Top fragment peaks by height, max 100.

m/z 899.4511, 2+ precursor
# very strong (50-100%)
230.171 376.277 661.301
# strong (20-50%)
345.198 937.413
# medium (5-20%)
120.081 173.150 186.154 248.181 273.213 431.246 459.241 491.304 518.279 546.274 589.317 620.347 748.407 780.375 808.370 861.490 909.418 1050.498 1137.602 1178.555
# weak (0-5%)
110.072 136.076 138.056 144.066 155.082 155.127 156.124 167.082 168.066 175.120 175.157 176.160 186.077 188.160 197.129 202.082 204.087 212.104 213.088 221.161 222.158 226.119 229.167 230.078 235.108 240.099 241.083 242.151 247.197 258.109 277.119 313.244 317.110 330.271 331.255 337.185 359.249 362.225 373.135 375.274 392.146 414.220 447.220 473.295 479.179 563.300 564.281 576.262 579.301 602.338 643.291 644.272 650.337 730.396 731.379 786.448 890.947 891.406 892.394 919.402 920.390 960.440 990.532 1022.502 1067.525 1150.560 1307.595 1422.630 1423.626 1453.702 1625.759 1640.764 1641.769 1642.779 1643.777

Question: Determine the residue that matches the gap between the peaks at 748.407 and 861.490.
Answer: Observed 113.083, residue mass 113.084, matched to leucine or isoleucine (L/I).

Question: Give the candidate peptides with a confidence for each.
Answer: (+229.16)-N(+0.98)NSDFEIQEDK(+229.16) [99%]

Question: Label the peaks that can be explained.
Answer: 376.277 (y1), 491.304 (y2), 620.347 (y3), 748.407 (y4), 861.490 (y5), 431.246 (y5²⁺), 990.532 (y6), 1137.602 (y7), 1453.702 (y10), 345.198 (b1), 459.241 (b2), 546.274 (b3), 661.301 (b4), 808.370 (b5), 937.413 (b6), 1050.498 (b7), 1178.555 (b8), 1307.595 (b9), 1422.630 (b10), 359.249 (y1-NH3), 473.295 (y2-H2O), 602.338 (y3-H2O), 730.396 (y4-H2O), 731.379 (y4-NH3), 643.291 (b4-H2O), 644.272 (b4-NH3), 919.402 (b6-H2O), 920.390 (b6-NH3), 518.279 (a3), 780.375 (a5), 909.418 (a6), 1022.502 (a7), 1150.560 (a8), 202.082 (int NS), 240.099 (int QE-H2O), 242.151 (int IQ), 258.109 (int QE), 277.119 (int FE), 317.110 (int NSD), 373.135 (int QED), 392.146 (int DFE), 479.179 (int SDFE), 120.081 (immonium F), 230.171 (tag ion), 1423.626 (b10+i)